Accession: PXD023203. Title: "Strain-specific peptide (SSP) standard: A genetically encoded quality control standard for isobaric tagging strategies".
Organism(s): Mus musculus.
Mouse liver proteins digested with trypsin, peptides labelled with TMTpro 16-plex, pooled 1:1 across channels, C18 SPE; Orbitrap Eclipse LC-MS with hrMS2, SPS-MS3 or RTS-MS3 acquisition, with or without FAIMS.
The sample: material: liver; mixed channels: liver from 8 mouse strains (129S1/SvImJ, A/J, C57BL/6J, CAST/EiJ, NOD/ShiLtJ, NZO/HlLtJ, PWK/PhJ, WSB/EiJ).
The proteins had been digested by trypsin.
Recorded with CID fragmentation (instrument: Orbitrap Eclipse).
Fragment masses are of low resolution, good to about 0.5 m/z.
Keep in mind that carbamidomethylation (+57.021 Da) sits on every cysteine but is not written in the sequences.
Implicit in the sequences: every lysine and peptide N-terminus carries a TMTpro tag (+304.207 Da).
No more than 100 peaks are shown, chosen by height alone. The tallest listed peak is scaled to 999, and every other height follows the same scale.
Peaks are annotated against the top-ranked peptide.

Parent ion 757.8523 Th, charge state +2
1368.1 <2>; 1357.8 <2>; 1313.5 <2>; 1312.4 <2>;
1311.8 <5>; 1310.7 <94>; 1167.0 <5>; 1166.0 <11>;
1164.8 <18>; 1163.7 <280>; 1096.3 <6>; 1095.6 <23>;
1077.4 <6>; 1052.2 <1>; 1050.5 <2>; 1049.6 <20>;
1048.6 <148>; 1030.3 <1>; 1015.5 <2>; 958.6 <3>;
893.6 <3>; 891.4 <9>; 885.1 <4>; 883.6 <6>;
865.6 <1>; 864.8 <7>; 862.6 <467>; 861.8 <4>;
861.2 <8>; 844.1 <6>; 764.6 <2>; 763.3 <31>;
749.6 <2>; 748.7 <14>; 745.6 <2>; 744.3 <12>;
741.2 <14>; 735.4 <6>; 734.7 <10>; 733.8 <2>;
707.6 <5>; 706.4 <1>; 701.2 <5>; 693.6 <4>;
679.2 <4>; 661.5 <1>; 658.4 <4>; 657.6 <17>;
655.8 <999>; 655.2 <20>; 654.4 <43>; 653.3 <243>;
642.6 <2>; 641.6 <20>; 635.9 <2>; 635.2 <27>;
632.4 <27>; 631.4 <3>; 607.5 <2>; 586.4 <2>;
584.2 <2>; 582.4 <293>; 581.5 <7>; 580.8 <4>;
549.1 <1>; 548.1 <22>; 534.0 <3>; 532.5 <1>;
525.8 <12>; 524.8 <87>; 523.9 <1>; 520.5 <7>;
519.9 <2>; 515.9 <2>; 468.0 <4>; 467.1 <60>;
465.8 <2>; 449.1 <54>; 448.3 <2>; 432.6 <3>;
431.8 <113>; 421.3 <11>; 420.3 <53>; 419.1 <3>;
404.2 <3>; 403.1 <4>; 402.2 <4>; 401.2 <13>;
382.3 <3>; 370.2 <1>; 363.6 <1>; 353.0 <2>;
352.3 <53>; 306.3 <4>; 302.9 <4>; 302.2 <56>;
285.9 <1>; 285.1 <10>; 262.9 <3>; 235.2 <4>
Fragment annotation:
* 352.3 = y2 +FW
* 467.1 = y3 +D
* 653.3 = y4 +W
* 1095.6 = y8
* 420.3 = b1 +D
* 632.4 = b3 +PD
* 763.3 = b4 +M
* 862.6 = b5 +V
* 1048.6 = b6 +W
* 1163.7 = b7 +D
* 1310.7 = b8 +F
* 449.1 = y3-H2O
* 635.2 = y4-H2O
* 421.3 = b1 M+1
* 468.0 = y3 M+1
* 654.4 = y4 M+1
* 1049.6 = b6 M+1
* 1164.8 = b7 M+1
* 1311.8 = b8 M+1
Assignment: DPDMVWDFW
Confidence: very strong
Mods: only the fixed ones
Elemental formula: C66[13C]7H96N12[15N]2O19S
Calculated mass: 1513.6872 Da
Explained intensity: 46%
Bonds covered: 7 of 8
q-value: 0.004
Observed mass: 1513.690 Da
Peptide ends: one end was not made by the enzyme